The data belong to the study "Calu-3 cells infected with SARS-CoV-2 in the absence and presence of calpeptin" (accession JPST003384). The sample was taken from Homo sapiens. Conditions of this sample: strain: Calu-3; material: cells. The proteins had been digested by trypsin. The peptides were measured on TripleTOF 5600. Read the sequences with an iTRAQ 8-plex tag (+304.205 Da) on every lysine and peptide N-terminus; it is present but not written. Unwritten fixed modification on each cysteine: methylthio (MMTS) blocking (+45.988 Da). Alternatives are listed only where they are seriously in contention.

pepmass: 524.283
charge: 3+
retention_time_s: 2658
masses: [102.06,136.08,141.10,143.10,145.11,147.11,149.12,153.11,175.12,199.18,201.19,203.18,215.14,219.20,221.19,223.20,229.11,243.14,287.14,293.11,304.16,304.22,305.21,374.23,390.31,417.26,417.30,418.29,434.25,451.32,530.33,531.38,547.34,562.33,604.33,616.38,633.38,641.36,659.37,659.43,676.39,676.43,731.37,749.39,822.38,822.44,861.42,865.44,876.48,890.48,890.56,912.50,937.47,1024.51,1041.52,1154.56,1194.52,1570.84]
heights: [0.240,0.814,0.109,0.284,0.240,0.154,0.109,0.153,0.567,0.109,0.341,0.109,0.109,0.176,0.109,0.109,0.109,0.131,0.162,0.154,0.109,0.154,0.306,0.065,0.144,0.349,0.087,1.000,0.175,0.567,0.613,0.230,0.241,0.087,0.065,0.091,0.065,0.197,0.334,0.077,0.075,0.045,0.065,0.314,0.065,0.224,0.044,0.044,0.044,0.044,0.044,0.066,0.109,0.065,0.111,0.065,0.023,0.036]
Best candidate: LESDYEILER 0.99
Elemental formula: C62[13C]7H111N16[15N]O24 | Share of listed intensity explained: 53% | Backbone bonds with an ion: 8 of 9 | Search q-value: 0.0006 | Protein: Isoleucine--tRNA ligase, cytoplasmic (IARS1, P41252) | Order taken from the database: none
Annotation: y1 (175.12), y2 (304.16), y4 (530.33), y5 (659.37), y6 (822.44), y7 (937.47), y8 (1024.51), b1 (418.29), b2 (547.34), b6 (1041.52), y2-NH3 (287.14), y5-H2O (641.36), a1 (390.31), precursor (1570.84), int EI-CO (215.14), int EI (243.14), int YE (293.11), imm. E (102.06), imm. Y (136.08), tag ion (305.21)